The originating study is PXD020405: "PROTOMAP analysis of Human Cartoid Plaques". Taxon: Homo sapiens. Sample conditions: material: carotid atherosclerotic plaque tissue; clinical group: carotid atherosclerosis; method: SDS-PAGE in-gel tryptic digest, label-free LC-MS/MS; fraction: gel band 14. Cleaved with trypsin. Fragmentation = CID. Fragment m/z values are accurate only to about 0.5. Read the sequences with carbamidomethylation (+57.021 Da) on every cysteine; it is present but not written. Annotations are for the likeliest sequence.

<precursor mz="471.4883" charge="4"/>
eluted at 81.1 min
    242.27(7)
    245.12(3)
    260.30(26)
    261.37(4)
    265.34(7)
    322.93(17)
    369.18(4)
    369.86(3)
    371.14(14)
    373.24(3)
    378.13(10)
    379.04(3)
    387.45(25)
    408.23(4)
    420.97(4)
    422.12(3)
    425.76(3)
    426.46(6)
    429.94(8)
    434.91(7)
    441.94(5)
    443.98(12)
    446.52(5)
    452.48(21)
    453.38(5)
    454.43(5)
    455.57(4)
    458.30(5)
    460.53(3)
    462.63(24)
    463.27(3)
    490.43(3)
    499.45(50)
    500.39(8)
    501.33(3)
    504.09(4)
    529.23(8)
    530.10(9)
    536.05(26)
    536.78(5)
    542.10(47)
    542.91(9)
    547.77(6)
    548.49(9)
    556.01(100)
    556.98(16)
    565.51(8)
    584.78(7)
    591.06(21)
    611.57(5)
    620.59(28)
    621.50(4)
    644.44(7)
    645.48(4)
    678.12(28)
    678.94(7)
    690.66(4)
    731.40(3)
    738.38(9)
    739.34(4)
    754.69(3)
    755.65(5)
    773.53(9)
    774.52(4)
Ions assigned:
mz,ion
260.30,y2
322.93,b6++
371.14,y9+++
387.45,b7++
443.98,b8++
452.48,y11+++
499.45,y8++
542.10,b14+++
556.01,y9++
591.06,y5 or y15+++
620.59,y10++
644.44,b6
678.12,y11++
773.53,b7
774.52,b7 isotope
Candidate sequences:
1) LKGTEDELDKYSEDLK	99%
Calculated monoisotopic mass: 1881.9208 Da
Precursor error: +1.8 ppm
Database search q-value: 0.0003
From protein: Isoform 2 of Tropomyosin alpha-4 chain (TPM4, P67936-2)
Location: 50-65
Protein's organism: Homo sapiens
Order not shown by the fragments: L1-E5, D9-D14, L15-K16